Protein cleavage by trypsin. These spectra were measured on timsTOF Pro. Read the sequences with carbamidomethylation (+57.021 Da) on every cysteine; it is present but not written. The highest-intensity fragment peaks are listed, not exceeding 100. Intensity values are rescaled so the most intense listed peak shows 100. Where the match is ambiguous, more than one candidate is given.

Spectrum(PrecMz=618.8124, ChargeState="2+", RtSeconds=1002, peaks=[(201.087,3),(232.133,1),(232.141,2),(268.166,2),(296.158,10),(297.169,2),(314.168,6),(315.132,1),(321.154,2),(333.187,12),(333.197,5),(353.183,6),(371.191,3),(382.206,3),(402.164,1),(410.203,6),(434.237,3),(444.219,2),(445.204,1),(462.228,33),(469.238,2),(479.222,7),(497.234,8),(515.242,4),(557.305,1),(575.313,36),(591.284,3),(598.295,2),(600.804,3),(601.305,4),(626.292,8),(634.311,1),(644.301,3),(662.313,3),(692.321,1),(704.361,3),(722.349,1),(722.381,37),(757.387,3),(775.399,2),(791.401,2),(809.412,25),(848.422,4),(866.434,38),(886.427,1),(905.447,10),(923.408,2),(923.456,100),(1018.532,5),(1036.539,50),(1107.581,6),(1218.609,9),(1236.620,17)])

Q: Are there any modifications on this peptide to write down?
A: No reportable modification.

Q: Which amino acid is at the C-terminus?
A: Arginine, i.e. R.

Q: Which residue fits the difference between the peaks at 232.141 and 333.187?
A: The gap is 101.046, which matches threonine (T), residue mass 101.048.

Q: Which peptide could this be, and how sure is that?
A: EALGGSFLETGR
Chance of being right: 99%

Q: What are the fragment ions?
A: b2 = 201.087, y2 = 232.141, b3-H2O = 296.158, b3 = 314.168, y3 = 333.187, b4-H2O = 353.183, b4 = 371.191, b5-H2O = 410.203, y4-H2O = 444.219, y4-NH3 = 445.204, y4 = 462.228, b6-H2O = 497.234, b6 = 515.242, y5-H2O = 557.305, y5 = 575.313, b7-H2O = 644.301, b7 = 662.313, y6 = 722.381, b8-H2O = 757.387, b8 = 775.399, y7-H2O = 791.401, y7 = 809.412, y8-H2O = 848.422, y8 = 866.434, b9-H2O = 886.427, y9-H2O = 905.447, y9 = 923.456, y10-H2O = 1018.532, y10 = 1036.539, y11 = 1107.581, p = 1236.620

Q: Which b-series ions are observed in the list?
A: b2, b3, b4, b6, b7 and b8.

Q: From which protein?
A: Enoyl-[acyl-carrier-protein] reductase [NADH] (Amuc_1642, B2UM18), residues 102 to 113.